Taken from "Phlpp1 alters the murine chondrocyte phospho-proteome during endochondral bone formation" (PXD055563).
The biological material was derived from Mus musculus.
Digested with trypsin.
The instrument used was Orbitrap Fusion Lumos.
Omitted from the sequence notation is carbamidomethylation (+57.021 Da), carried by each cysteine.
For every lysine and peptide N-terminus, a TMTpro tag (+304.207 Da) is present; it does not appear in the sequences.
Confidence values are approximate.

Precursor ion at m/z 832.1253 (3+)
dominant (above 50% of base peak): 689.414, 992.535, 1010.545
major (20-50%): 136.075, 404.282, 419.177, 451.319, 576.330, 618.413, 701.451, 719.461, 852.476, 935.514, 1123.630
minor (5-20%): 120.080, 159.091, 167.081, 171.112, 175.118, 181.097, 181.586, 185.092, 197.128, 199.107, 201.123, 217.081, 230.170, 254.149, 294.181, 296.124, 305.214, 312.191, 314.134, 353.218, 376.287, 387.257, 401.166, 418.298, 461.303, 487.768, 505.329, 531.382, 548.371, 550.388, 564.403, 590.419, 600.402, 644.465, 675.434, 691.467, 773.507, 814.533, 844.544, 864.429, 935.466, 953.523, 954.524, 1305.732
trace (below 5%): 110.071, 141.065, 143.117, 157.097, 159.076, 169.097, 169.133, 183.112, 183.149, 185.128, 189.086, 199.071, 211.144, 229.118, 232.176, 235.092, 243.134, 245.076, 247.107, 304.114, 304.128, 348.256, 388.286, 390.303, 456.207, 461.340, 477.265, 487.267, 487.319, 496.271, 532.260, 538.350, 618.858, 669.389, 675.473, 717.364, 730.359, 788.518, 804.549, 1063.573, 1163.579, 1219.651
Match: GVDIYTGLLSALASVPTLPSES [high]
Modified residues: only the fixed ones
Molecular formula: C106[13C]7H185N23[15N]2O37
Calculated monoisotopic mass: 2493.3539 Da
Precursor mass error: +0.1 ppm
Cleavages seen: 11 of 21
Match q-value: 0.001
Source protein: N-acyl-aliphatic-L-amino acid amidohydrolase (Acy1, A0A0R4J050)
Location: 387-408
Organism: Mus musculus
Identified fragments: [(992.535, "b7-H2O"), (1010.545, "b7"), (689.414, "b4"), (1123.630, "b8"), (419.177, "y4"), (576.330, "b3"), (852.476, "b5"), (136.075, "immonium Y"), (935.514, "b6-H2O"), (217.081, "y2-H2O"), (305.214, "whole tag"), (181.097, "internal-PT-H2O"), (296.124, "internal-PSE-H2O"), (185.092, "internal-PS"), (314.134, "internal-PSE"), (401.166, "y4-H2O"), (461.303, "b2"), (201.123, "internal-LS"), (954.524, "b6 iso1"), (294.181, "internal-PTL-H2O"), (167.081, "internal-PS-H2O"), (171.112, "internal-GL"), (953.523, "b6"), (197.128, "internal-VP"), (312.191, "internal-PTL"), (1305.732, "b10-H2O"), (199.107, "internal-PT"), (143.117, "internal-GL-CO"), (159.076, "internal-TG"), (157.097, "internal-PS-CO"), (183.112, "internal-LS-H2O"), (185.128, "internal-AL"), (304.114, "y3-H2O"), (235.092, "y2"), (532.260, "y5"), (183.149, "internal-LP-CO"), (141.065, "internal-TG-H2O"), (229.118, "internal-DI"), (211.144, "internal-LP"), (169.133, "internal-VP-CO"), (730.359, "y7")]
Another precursor seems to contribute: LLLEAMDELEVAFNNTNVR, charge 3, m/z 832.44; its peaks: y1 175.118, b2 531.382, b3 644.465, y6 717.364, b4 773.507, b5 844.544, y7 864.429, y8 935.466, y10 1163.579, b8 1219.651